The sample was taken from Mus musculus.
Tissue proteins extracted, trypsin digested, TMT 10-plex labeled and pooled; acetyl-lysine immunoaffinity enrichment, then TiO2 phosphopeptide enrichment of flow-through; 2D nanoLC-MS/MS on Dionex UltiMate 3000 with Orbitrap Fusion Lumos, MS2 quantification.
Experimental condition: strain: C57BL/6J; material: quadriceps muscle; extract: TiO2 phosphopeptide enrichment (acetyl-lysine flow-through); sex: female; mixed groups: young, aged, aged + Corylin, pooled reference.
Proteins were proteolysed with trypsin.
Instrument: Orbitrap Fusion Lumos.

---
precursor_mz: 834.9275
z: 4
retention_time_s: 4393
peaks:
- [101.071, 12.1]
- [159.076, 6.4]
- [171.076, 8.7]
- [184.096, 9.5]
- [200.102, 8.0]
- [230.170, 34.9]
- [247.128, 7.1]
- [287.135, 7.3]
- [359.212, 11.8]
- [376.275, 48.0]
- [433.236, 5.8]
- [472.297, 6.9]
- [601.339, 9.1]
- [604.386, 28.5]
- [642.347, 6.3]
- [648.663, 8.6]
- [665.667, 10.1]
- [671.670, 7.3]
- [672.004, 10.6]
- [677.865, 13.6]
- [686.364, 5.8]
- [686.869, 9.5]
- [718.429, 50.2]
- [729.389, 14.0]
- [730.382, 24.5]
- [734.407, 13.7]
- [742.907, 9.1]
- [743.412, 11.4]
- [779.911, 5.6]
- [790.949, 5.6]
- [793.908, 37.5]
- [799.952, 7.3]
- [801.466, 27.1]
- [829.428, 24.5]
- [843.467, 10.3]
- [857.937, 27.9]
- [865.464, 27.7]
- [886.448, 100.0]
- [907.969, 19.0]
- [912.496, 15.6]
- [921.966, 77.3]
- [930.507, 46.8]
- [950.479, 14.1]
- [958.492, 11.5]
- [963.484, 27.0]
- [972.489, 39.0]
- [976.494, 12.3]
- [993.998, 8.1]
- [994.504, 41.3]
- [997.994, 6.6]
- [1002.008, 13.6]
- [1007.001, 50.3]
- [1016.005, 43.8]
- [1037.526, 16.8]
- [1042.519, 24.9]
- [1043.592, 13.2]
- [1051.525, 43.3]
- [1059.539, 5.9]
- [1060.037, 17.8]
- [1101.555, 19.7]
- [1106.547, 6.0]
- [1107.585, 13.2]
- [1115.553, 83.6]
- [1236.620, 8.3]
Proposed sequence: [TMT6plex]-ELEEISERLEEAGGATSAQIEM[Oxidation]NK[Succinyl]K[TMT6plex], probability 90%
Modified residues: a TMT 6/10/11-plex tag on the N-terminus, oxidation on M22, succinylation on K24 and a TMT 6/10/11-plex tag on K25; Precursor error: +0.0 ppm; Explained intensity: 78%; Observed mass: 3335.681 Da; Order taken from the database: S6-E7, R8-E10
Peak labels:
- Imm-Q, 101.071
- internal SA, 159.076
- internal AQ, 200.102
- cleaved tag, 230.170
- internal SAQ, 287.135
- b1, 359.212
- y1, 376.275
- y4++, 433.236
- b2, 472.297
- b3, 601.339
- y2, 604.386
- y3, 718.429
- b10++, 729.389
- b4, 730.382
- b11++, 793.908
- y4-CH4SO, 801.466
- b12++, 829.428
- b5, 843.467
- b13++, 857.937
- y4, 865.464
- b14++, 886.448
- b15++, 921.966
- y5-CH4SO, 930.507
- b16-H2O++, 963.484
- b16++, 972.489
- y5-H2O, 976.494
- y5, 994.504
- b17-H2O++, 1007.001
- b17++, 1016.005
- b18-H2O++, 1042.519
- y6-CH4SO, 1043.592
- b18++, 1051.525
- b7, 1059.539
- b19-H2O++, 1106.547
- y6, 1107.585
- b19++, 1115.553
- b21++, 1236.620